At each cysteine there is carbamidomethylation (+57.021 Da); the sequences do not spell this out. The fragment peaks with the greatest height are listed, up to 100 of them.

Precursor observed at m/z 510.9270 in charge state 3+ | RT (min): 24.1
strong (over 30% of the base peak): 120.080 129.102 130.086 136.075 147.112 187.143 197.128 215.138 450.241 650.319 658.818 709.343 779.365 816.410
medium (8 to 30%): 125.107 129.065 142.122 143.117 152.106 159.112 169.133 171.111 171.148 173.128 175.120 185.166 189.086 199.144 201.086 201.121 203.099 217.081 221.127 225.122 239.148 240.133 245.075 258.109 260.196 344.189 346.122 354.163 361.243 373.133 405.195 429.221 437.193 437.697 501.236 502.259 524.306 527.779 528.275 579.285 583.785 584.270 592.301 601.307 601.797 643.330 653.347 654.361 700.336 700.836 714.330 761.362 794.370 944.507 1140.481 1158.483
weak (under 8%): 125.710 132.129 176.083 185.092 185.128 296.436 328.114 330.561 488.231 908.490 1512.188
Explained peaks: y(1) 147.112 | y(2) 260.196 | y(3) 361.243 | y(4) 524.306 | y(5) 653.347 | y(6) 816.410 | y(7) 944.507 | y(9)^2+ 601.307 | y(10)^2+ 658.818 | y(11)^2+ 709.343 | b(2) 215.138 | y(1)-H2O 129.102 | y(1)-NH3 130.086 | y(8)-H2O^2+ 527.779 | y(8)-NH3^2+ 528.275 | y(9)-H2O^2+ 592.301 | y(11)-H2O^2+ 700.336 | y(11)-NH3^2+ 700.836 | b(2)-H2O 197.128 | a(2) 187.143 | int. TD-CO 189.086 | int. TD 217.081 | int. DE 245.075 | int. EQ 258.109 | int. TDE-H2O 328.114 | int. TDE 346.122 | int. DEQ 373.133 | int. KYEY 584.270 | immonium Y 136.075
Top hit: LTDEQKYEYTIK (99%)
PTMs: none
Chemical formula: C69H107N15O24
Precursor error: -1.4 ppm
Matched intensity: 57%
Cleavages seen: 10 of 11
Protein: UDP-Glucose Glycoprotein glucosylTransferase (uggt-1, Q9GPA0)
Neutral mass: 1529.759 Da

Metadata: The sample under study is from Caenorhabditis elegans. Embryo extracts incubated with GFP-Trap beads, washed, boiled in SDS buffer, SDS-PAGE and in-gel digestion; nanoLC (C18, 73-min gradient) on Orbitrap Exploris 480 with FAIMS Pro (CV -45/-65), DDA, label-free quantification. Recorded for this sample: material: embryos; treatment: heat stress (26 °C); extract: GFP-Trap immunoprecipitation. The protease here was trypsin. Peptides were fragmented with HCD and the spectra were recorded on Orbitrap Exploris 480.